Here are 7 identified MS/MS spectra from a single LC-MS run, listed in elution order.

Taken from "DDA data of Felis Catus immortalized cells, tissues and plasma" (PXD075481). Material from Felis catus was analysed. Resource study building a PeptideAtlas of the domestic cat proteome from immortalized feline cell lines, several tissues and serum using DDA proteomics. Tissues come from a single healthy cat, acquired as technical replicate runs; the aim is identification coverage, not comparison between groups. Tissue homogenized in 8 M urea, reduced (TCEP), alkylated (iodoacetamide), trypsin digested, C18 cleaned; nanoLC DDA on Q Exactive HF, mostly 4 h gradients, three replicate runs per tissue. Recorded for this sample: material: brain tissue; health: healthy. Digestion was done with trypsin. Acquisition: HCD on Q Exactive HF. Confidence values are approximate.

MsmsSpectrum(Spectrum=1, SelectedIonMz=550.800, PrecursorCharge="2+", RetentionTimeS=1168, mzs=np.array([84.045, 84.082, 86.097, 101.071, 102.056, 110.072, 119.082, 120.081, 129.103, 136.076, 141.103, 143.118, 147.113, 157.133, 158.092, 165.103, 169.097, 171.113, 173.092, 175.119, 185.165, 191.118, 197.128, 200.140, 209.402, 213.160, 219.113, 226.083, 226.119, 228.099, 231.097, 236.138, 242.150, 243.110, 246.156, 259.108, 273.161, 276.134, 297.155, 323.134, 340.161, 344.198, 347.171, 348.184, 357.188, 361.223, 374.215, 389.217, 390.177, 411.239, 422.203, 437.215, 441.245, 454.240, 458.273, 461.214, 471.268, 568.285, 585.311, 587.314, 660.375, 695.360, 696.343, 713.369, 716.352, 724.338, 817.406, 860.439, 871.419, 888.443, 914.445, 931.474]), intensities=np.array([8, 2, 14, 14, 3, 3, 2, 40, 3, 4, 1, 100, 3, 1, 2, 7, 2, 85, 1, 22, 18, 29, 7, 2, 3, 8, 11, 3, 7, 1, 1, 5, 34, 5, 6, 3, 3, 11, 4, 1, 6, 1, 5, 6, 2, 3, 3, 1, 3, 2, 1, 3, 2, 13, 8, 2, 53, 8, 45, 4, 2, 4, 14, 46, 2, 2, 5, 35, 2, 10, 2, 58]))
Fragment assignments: 175.119 -> y1 +R, 361.223 -> y3 +SV, 458.273 -> y4 +P, 587.314 -> y5 +E, 716.352 -> y6 +E, 817.406 -> y7 +T, 888.443 -> y8 +A, 213.160 -> b2 +VL, 158.092 -> y1-NH3, 441.245 -> y4-NH3, 871.419 -> y8-NH3, 185.165 -> a2, 84.045 -> immonium E-H2O, 86.097 -> immonium L/I, 102.056 -> immonium E
Candidates:
1. VLATEEPSVR (prob. 0.90)
Probable second peptide in the scan: AVAFQNPQAR, charge 2, m/z 551.30; its peaks: 171.113 -> b2, 242.150 -> b3, 246.156 -> y2, 374.215 -> y3, 389.217 -> b4, 471.268 -> y4, 585.311 -> y5, 713.369 -> y6, 860.439 -> y7, 931.474 -> y8

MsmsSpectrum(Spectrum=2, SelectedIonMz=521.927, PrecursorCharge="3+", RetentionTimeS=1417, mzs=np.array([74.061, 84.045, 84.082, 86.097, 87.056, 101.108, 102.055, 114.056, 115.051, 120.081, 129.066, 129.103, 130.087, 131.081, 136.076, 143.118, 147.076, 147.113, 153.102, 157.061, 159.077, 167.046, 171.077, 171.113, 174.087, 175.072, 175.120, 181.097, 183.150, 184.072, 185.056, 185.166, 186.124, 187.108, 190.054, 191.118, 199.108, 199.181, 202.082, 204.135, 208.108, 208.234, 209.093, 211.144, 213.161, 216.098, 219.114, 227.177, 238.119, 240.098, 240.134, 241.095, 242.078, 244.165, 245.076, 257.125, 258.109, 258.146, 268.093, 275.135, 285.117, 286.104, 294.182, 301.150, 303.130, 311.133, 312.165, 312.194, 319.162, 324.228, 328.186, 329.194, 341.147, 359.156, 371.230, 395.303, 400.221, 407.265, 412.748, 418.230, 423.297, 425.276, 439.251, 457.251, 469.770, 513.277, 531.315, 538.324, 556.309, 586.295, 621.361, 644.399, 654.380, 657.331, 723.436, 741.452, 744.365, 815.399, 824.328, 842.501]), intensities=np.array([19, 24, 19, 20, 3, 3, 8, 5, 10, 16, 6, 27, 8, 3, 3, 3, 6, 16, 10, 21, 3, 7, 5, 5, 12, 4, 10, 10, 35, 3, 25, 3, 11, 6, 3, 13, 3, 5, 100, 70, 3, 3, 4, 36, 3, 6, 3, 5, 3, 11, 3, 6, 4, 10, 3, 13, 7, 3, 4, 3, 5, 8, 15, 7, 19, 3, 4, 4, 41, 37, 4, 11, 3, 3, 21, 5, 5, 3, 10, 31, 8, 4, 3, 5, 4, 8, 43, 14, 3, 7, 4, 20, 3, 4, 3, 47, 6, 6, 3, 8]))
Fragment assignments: 175.120 -> y1 +R, 329.194 -> y3 +PG, 457.251 -> y4 +Q, 586.295 -> y5 +E, 657.331 -> y6 +A, 744.365 -> y7 +S, 815.399 -> y8 +A, 175.072 -> b2 +SS, 312.165 -> y3-NH3, 157.061 -> b2-H2O, 258.109 -> b3-H2O, 359.156 -> b4-H2O, 147.076 -> a2, 74.061 -> immonium T, 84.045 -> immonium E-H2O, 102.055 -> immonium E
Candidates:
1. SSTTSSVVASAEQPGR (prob. 0.90)
Probable second peptide in the scan: SNTPILVDGK, charge 2, m/z 522.29; its peaks: 147.113 -> y1, 202.082 -> b2, 204.135 -> y2, 303.130 -> b3, 319.162 -> y3, 418.230 -> y4, 531.315 -> y5, 644.399 -> y6, 741.452 -> y7, 842.501 -> y8

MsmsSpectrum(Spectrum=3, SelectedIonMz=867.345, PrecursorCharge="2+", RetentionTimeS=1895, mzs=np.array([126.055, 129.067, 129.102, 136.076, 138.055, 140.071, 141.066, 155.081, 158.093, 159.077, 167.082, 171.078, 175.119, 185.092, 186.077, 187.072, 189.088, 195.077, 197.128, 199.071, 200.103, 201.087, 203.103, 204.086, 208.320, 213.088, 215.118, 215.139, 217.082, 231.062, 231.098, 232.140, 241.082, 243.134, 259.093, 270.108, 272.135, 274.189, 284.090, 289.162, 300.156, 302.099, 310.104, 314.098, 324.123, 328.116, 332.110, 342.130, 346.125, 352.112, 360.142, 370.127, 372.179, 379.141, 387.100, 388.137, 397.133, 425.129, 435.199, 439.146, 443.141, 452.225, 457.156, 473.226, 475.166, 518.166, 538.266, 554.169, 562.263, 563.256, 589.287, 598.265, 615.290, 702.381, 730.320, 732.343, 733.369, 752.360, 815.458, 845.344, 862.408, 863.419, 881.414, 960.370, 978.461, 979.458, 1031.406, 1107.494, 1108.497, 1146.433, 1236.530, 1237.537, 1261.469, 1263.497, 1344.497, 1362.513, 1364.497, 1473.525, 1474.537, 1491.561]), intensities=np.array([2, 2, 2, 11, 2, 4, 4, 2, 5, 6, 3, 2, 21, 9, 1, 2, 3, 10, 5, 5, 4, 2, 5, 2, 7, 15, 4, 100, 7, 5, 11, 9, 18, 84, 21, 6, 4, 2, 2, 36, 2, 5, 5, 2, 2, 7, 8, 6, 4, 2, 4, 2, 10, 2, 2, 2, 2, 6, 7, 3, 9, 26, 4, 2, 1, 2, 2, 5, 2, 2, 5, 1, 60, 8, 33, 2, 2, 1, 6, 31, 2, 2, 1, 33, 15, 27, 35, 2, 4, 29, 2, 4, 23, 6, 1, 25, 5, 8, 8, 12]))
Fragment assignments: 175.119 -> y1 +R, 232.140 -> y2 +G, 289.162 -> y3 +G, 452.225 -> y4 +Y, 615.290 -> y5 +Y, 730.320 -> y6 +D, 845.344 -> y7 +D, 960.370 -> y8 +D, 1031.406 -> y9 +A, 1146.433 -> y10 +D, 1261.469 -> y11 +D, 1362.513 -> y12 +T, 1491.561 -> y13 +E, 243.134 -> b2 +LE, 372.179 -> b3 +E, 473.226 -> b4 +T, 158.093 -> y1-NH3, 272.135 -> y3-NH3, 435.199 -> y4-NH3, 598.265 -> y5-NH3, 1344.497 -> y12-H2O, 1473.525 -> y13-H2O, 1474.537 -> y13-NH3, 215.139 -> a2, 159.077 -> int DA-CO, 187.072 -> int DA, 189.088 -> int TD-CO, 199.071 -> int TD-H2O, 203.103 -> int ET-CO, 213.088 -> int ET-H2O, 217.082 -> int TD, 231.062 -> int DD, 231.098 -> int ET, 241.082 -> int EE-H2O, 259.093 -> int EE, 302.099 -> int DDA, 314.098 -> int TDD-H2O, 328.116 -> int ETD-H2O, 332.110 -> int TDD, 342.130 -> int EET-H2O, 346.125 -> int ETD, 360.142 -> int EET, 475.166 -> int EETD, 136.076 -> immonium Y
Candidates:
1. LEETDDADDDYYGGR (prob. 0.99)

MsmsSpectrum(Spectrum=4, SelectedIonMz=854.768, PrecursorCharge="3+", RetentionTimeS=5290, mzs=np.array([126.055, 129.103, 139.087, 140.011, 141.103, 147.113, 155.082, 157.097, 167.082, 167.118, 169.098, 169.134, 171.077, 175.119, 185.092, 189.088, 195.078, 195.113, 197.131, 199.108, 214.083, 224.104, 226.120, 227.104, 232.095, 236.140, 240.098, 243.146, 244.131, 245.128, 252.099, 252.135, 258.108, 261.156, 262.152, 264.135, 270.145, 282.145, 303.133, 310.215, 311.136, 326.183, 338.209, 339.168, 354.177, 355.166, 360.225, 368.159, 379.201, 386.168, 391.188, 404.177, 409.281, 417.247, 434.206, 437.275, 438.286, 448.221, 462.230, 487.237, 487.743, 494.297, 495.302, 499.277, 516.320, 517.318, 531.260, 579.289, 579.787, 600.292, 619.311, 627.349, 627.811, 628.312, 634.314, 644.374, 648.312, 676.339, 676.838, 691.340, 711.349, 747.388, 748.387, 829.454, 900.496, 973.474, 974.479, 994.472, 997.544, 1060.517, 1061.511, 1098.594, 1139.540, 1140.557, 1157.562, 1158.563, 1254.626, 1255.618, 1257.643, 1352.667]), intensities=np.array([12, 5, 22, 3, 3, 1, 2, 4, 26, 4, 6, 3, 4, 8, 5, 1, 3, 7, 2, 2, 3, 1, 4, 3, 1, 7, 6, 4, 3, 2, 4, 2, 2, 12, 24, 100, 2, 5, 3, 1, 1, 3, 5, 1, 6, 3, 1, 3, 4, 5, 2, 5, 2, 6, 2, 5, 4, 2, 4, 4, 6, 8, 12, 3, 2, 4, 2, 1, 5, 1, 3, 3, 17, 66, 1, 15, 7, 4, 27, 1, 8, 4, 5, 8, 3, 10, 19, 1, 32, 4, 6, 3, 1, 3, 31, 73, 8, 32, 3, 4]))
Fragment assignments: 175.119 -> y1 +R, 262.152 -> y2 +S, 644.374 -> y6, 829.454 -> y8 +GQ, 900.496 -> y9 +A, 997.544 -> y10 +P, 499.277 -> y10²⁺, 1098.594 -> y11 +T, 232.095 -> b3 +SSG, 303.133 -> b4 +A, 404.177 -> b5 +T, 600.292 -> b7 +PV, 245.128 -> y2-NH3, 627.349 -> y6-NH3, 1255.618 -> y13-NH3, 628.312 -> y13-NH3²⁺, 973.474 -> y21-NH3²⁺, 214.083 -> b3-H2O, 386.168 -> b5-H2O, 226.120 -> int PAG, 244.131 -> int VSG, 252.135 -> int GPP, 264.135 -> int PPS-H2O, 270.145 -> int ATP, 282.145 -> int PPS, 339.168 -> int SGPP, 354.177 -> int PAGQ, 379.201 -> int PPPS
Candidates:
1. SSGATPVSGPPPPSASSTPAGQPTAISR (prob. 0.90)

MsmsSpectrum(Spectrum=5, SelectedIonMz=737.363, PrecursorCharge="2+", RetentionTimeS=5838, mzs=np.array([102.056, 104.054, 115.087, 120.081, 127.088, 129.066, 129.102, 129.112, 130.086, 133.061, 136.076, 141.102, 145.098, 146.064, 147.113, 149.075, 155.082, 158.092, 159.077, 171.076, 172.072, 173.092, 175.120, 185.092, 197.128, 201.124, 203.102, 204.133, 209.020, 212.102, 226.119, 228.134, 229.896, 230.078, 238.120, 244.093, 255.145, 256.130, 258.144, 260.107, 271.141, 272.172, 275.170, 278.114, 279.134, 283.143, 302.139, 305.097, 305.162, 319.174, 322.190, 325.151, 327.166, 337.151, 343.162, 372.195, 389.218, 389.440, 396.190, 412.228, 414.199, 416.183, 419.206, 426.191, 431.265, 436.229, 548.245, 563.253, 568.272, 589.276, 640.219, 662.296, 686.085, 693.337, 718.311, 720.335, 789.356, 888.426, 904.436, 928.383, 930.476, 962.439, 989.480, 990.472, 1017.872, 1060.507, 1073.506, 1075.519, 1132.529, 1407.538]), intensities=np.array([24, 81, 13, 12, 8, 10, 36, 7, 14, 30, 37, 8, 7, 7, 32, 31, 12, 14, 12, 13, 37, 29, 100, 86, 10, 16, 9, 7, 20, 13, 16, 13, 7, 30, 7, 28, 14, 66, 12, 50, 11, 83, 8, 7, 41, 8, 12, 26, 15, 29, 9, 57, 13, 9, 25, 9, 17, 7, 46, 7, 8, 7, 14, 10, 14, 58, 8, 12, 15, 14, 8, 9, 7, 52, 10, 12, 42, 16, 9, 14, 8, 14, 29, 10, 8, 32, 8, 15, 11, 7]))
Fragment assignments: 175.120 -> y1 +R, 272.172 -> y2 +P, 589.276 -> y5 +GME, 789.356 -> y7 +AE, 888.426 -> y8 +V, 989.480 -> y9 +T, 1060.507 -> y10 +A, 185.092 -> b2 +[+42.0106]-AA, 256.130 -> b3 +A, 343.162 -> b4 +S, 414.199 -> b5 +A, 158.092 -> y1-NH3, 255.145 -> y2-NH3, 238.120 -> b3-H2O, 325.151 -> b4-H2O, 396.190 -> b5-H2O, 568.272 -> b7-H2O, 228.134 -> a3, 145.098 -> int AT-CO, 155.082 -> int AT-H2O, 159.077 -> int AS, 173.092 -> int AT, 201.124 -> int TV, 102.056 -> immonium E, 104.054 -> immonium M, 129.112 -> immonium R
Candidates:
1. [+42.0106]-AAASAATVAEGMEPR (prob. 0.99)

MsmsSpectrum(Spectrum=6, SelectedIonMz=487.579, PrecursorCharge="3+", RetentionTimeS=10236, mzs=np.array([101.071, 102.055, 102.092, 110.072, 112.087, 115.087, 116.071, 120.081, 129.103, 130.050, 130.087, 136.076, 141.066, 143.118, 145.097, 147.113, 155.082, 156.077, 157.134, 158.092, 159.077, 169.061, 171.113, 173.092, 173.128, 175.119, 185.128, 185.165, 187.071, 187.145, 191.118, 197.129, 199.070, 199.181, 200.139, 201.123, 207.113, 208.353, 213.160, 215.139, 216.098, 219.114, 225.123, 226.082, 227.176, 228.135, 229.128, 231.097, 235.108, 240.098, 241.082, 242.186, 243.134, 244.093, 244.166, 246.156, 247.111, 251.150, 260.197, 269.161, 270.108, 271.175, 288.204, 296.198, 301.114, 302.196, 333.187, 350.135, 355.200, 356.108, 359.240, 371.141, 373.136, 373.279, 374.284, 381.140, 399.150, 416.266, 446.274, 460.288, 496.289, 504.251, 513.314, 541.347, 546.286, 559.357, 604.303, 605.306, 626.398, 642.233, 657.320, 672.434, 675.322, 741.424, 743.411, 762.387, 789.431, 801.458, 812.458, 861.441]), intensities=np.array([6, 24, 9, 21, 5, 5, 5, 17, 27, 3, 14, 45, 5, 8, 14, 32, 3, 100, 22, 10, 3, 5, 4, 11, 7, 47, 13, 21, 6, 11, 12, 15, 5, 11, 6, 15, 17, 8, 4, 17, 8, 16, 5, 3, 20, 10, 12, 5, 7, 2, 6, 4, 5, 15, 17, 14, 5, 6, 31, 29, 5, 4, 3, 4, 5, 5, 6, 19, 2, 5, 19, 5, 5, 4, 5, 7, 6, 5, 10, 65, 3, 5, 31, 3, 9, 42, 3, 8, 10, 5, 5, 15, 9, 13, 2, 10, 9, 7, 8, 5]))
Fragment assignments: 175.119 -> y1 +R, 246.156 -> y2 +A, 359.240 -> y3 +L, 460.288 -> y4 +T, 559.357 -> y5 +V, 244.093 -> b2 +NE, 373.136 -> b3 +E, 158.092 -> y1-NH3, 229.128 -> y2-NH3, 541.347 -> y5-H2O, 271.175 -> y5-H2O²⁺, 226.082 -> b2-H2O, 356.108 -> b3-NH3, 642.233 -> b6-H2O, 216.098 -> a2, 102.055 -> immonium E, 112.087 -> immonium R-NH3
Candidates:
1. NEEDATELVTLAR (prob. 0.99)
Probable second peptide in the scan: YADLPGIAR, charge 2, m/z 488.27; its peaks: 235.108 -> b2, 350.135 -> b3, 513.314 -> y5, 626.398 -> y6, 741.424 -> y7, 812.458 -> y8

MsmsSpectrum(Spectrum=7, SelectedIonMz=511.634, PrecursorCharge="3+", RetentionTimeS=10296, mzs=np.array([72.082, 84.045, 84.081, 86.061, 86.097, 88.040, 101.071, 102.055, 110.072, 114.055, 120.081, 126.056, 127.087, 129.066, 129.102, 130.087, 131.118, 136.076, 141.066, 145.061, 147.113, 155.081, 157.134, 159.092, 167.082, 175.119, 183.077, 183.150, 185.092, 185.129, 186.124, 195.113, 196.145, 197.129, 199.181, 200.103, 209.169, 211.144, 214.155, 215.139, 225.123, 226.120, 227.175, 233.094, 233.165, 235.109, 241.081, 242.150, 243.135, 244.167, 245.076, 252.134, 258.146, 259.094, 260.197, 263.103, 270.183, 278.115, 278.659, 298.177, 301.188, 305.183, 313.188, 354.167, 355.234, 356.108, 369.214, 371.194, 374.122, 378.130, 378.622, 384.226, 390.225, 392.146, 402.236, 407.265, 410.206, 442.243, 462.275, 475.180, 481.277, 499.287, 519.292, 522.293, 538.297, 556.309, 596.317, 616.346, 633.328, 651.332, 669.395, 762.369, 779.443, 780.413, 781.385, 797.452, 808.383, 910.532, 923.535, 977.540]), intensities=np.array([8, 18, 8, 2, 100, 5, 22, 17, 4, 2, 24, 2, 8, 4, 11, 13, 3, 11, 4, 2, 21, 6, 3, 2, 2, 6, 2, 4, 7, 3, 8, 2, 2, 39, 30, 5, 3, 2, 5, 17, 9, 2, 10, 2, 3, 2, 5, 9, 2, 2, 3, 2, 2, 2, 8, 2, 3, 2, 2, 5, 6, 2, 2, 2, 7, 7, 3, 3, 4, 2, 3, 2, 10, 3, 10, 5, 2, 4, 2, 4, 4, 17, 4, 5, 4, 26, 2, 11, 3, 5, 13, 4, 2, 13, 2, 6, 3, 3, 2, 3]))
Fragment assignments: 147.113 -> y1 +K, 519.292 -> y4 +PQF, 616.346 -> y5 +P, 923.535 -> y8 +PPL, 462.275 -> y8²⁺, 114.055 -> b1 +[+42.0106]-A, 185.092 -> b2 +A, 298.177 -> b3 +L, 369.214 -> b4 +A, 129.102 -> y1-H2O, 130.087 -> y1-NH3, 167.082 -> b2-H2O, 86.061 -> a1, 270.183 -> a3, 313.188 -> int LAQ, 384.226 -> int ALAQ, 84.045 -> immonium Q-NH3, 84.081 -> immonium K-NH3, 86.097 -> immonium L/I, 101.071 -> immonium Q, 120.081 -> immonium F
Candidates:
1. [+42.0106]-AALAQLPPLPPQFK (prob. 0.99)
Probable second peptide in the scan: ILQLGPPGTK, charge 2, m/z 512.31; its peaks: 227.175 -> b2, 305.183 -> y3, 355.234 -> b3, 402.236 -> y4, 499.287 -> y5, 556.309 -> y6, 669.395 -> y7, 797.452 -> y8, 910.532 -> y9